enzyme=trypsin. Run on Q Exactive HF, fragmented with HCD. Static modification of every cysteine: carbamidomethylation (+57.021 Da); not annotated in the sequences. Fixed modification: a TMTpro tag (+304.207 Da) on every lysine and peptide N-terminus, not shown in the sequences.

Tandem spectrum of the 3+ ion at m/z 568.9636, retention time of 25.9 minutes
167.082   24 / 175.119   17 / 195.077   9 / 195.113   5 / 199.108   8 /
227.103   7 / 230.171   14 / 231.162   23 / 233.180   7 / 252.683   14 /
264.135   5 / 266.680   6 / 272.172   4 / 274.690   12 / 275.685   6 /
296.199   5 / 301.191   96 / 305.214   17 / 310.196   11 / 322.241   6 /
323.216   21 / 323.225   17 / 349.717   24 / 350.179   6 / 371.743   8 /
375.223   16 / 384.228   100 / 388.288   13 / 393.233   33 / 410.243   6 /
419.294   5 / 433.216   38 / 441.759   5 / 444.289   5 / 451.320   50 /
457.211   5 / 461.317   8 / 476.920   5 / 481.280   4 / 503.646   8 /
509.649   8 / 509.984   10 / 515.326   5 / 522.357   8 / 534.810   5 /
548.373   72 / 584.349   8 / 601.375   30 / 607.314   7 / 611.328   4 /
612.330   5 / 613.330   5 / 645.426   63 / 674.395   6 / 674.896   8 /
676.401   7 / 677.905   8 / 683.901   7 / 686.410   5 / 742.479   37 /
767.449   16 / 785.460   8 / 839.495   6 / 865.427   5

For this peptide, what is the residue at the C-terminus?
It is lysine (K).

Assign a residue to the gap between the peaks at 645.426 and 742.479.
Taking the difference yields 97.053, in agreement with proline (P), residue mass 97.053.

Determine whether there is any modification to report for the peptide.
Yes. To be listed: phosphorylation on S3 and phosphorylation on S5.

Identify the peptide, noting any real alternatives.
RAS(+79.97)PS(+79.97)PPPK - secure, 99%

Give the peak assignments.
195.113 → internal PP
231.162 → b1++
266.680 → b2++
274.690 → y2++
301.191 → b3-H3PO4++
305.214 → intact tag
323.216 → y3++
349.717 → b4-H3PO4++
350.179 → b3++
371.743 → y4++
433.216 → b5-H3PO4++
451.320 → y1
461.317 → b1
515.326 → b2-NH3
548.373 → y2
601.375 → b3-H3PO4
645.426 → y3
742.479 → y4
865.427 → b5-H3PO4

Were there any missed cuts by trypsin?
Total missed: 1 (after R1).

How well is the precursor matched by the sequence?
The expected m/z is 568.9625, making the error +1.8 ppm.

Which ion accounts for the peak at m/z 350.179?
Identity of m/z 350.179: b3++ - the first 3 residues (RAS), charge 2+.